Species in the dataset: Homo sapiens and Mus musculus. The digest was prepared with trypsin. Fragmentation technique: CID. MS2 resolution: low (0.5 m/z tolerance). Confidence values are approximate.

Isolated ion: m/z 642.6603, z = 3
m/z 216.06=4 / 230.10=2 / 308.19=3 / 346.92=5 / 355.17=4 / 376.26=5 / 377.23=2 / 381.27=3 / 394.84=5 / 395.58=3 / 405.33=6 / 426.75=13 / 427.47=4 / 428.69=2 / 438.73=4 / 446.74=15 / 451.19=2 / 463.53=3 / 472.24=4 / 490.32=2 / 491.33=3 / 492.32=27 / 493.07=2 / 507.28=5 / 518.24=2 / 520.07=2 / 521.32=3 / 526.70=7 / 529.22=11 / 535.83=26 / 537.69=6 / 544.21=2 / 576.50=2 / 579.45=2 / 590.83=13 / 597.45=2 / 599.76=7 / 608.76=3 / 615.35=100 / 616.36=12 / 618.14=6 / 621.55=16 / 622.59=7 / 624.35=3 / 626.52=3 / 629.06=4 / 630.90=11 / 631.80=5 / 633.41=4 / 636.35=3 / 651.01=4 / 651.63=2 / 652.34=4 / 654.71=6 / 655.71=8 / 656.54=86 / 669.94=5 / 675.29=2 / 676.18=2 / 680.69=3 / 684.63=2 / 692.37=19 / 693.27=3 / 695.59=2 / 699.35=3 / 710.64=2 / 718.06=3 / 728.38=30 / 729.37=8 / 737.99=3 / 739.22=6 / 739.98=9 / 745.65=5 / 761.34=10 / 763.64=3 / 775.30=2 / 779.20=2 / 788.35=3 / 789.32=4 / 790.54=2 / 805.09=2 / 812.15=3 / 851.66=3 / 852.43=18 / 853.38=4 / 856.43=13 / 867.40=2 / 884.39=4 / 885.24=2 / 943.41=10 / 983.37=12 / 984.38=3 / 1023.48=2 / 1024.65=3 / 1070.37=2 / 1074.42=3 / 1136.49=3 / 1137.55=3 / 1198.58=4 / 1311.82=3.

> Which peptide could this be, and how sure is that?
#1 (+229.16)-DLAYC(+57.02)MSQLPLTER	firm, 99%

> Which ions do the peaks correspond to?
518.24 [y4], 615.35 [y5], 728.38 [y6], 856.43 [y7], 943.41 [y8], 472.24 [y8++], 1074.42 [y9], 537.69 [y9++], 699.35 [y11++], 529.22 [b3], 692.37 [b4], 852.43 [b5], 426.75 [b5++], 983.37 [b6], 492.32 [b6++], 1070.37 [b7], 535.83 [b7++], 1198.58 [b8], 599.76 [b8++], 656.54 [b9++], 761.34 [b11++], 590.83 [b8-H2O++], 616.36 [y5 M+1], 693.27 [b4 M+1], 729.37 [y6 M+1], 853.38 [b5 M+1], 984.38 [b6 M+1]

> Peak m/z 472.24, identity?
mz=472.24; ion=y8++; description=the last 8 residues (SQLPLTER), charge 2+

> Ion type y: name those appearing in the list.
y4, y5, y6, y7, y8, y9 and y11.

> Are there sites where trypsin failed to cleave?
No missed cleavages.